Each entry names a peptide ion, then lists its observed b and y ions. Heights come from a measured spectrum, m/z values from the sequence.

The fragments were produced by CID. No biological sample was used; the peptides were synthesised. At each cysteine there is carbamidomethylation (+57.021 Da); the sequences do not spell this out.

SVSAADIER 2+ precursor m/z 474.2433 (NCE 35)
```
    (175.119, 1) "y1"
    (187.108, 23) "b2"
    (274.140, 4) "b3"
    (304.162, 2) "y2"
    (345.177, 3) "b4"
    (381.193, 12) "y7²⁺"
    (416.214, 4) "b5"
    (417.246, 3) "y3"
    (430.727, 1) "y8²⁺"
    (531.241, 2) "b6"
    (532.273, 10) "y4"
    (603.310, 14) "y5"
    (644.325, 1) "b7"
    (674.347, 8) "y6"
    (761.379, 100) "y7"
    (773.368, 1) "b8"
    (860.447, 1) "y8"
```

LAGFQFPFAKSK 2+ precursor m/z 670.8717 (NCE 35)
```
    (234.145, 9) "y2"
    (242.150, 5) "b3"
    (339.203, 1) "y6²⁺"
    (362.240, 10) "y3"
    (389.218, 5) "b4"
    (412.737, 1) "y7²⁺"
    (433.277, 7) "y4"
    (476.766, 4) "y8²⁺"
    (517.277, 8) "b5"
    (550.300, 15) "y9²⁺"
    (554.303, 1) "b10²⁺"
    (578.811, 100) "y10²⁺"
    (580.345, 7) "y5"
    (614.330, 48) "y11²⁺"
    (664.345, 1) "b6"
    (677.398, 51) "y6"
    (761.398, 1) "b7"
    (824.466, 72) "y7"
    (908.466, 3) "b8"
    (952.525, 30) "y8"
    (979.504, 11) "b9"
    (1099.594, 4) "y9"
    (1107.599, 8) "b10"
    (1156.615, 17) "y10"
    (1194.631, 5) "b11"
    (1227.652, 2) "y11"
```

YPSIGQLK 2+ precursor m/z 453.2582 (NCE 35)
```
    (147.113, 2) "y1"
    (223.142, 1) "y4²⁺"
    (260.197, 2) "y2"
    (261.123, 32) "b2"
    (323.200, 2) "y6²⁺"
    (348.155, 4) "b3"
    (371.727, 100) "y7²⁺"
    (388.255, 1) "y3"
    (445.277, 29) "y4"
    (461.239, 1) "b4"
    (518.261, 1) "b5"
    (558.361, 10) "y5"
    (645.393, 72) "y6"
    (646.320, 17) "b6"
    (742.446, 22) "y7"
    (759.404, 3) "b7"
```

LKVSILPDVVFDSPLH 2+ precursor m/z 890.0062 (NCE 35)
```
    (269.161, 1) "y2"
    (341.255, 4) "b3"
    (366.214, 3) "y3"
    (428.287, 3) "b4"
    (433.771, 1) "b8²⁺"
    (453.246, 10) "y4"
    (457.243, 1) "y8²⁺"
    (483.305, 1) "b9²⁺"
    (514.756, 1) "y9²⁺"
    (541.371, 16) "b5"
    (563.282, 1) "y10²⁺"
    (568.273, 2) "y5"
    (606.374, 1) "b11²⁺"
    (654.455, 35) "b6"
    (676.366, 1) "y12²⁺"
    (707.403, 1) "b13²⁺"
    (715.341, 9) "y6"
    (751.508, 2) "b7"
    (755.929, 4) "b14²⁺"
    (769.417, 1) "y14²⁺"
    (812.471, 1) "b15²⁺"
    (814.409, 8) "y7"
    (833.464, 4) "y15²⁺"
    (866.535, 5) "b8"
    (913.478, 6) "y8"
    (965.603, 5) "b9"
    (1028.505, 3) "y9"
    (1064.671, 7) "b10"
    (1125.557, 100) "y10"
    (1211.740, 3) "b11"
    (1238.642, 42) "y11"
    (1326.767, 15) "b12"
    (1351.726, 6) "y12"
    (1413.799, 4) "b13"
    (1438.758, 13) "y13"
    (1510.852, 1) "b14"
    (1537.826, 14) "y14"
    (1623.936, 6) "b15"
```

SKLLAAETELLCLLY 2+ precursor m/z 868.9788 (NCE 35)
```
    (295.165, 9) "y2"
    (329.218, 7) "b3"
    (357.213, 1) "b7²⁺"
    (408.249, 5) "y3"
    (442.302, 13) "b4"
    (472.258, 3) "b9²⁺"
    (513.340, 16) "b5"
    (568.280, 28) "y4"
    (584.377, 28) "b6"
    (585.342, 9) "b11²⁺"
    (665.358, 86) "b12²⁺"
    (681.364, 11) "y5"
    (713.419, 42) "b7"
    (721.900, 100) "b13²⁺"
    (778.442, 55) "b14²⁺"
    (794.448, 17) "y6"
    (814.467, 14) "b8"
    (825.463, 4) "y14²⁺"
    (923.491, 7) "y7"
    (943.509, 25) "b9"
    (1024.538, 15) "y8"
    (1056.594, 30) "b10"
    (1153.581, 14) "y9"
    (1169.678, 73) "b11"
    (1224.618, 12) "y10"
    (1295.655, 8) "y11"
    (1329.708, 42) "b12"
    (1408.739, 3) "y12"
    (1442.792, 48) "b13"
    (1521.823, 3) "y13"
    (1555.876, 1) "b14"
    (1649.918, 1) "y14"
```

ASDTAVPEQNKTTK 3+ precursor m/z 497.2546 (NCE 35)
```
    (147.113, 1) "y1"
    (159.076, 9) "b2"
    (175.108, 1) "y3²⁺"
    (239.155, 1) "y4²⁺"
    (248.160, 1) "y2"
    (274.103, 3) "b3"
    (296.177, 1) "y5²⁺"
    (349.208, 1) "y3"
    (360.206, 1) "y6²⁺"
    (375.151, 9) "b4"
    (424.727, 1) "y7²⁺"
    (446.188, 8) "b5"
    (473.254, 30) "y8²⁺"
    (477.303, 6) "y4"
    (522.788, 41) "y9²⁺"
    (545.257, 4) "b6"
    (558.306, 45) "y10²⁺"
    (571.278, 1) "b11²⁺"
    (591.346, 1) "y5"
    (608.830, 45) "y11²⁺"
    (666.344, 100) "y12²⁺"
    (672.326, 1) "b13²⁺"
    (709.860, 21) "y13²⁺"
    (719.405, 1) "y6"
    (771.352, 1) "b8"
    (848.447, 1) "y7"
    (945.500, 2) "y8"
    (1044.568, 1) "y9"
    (1115.605, 1) "y10"
```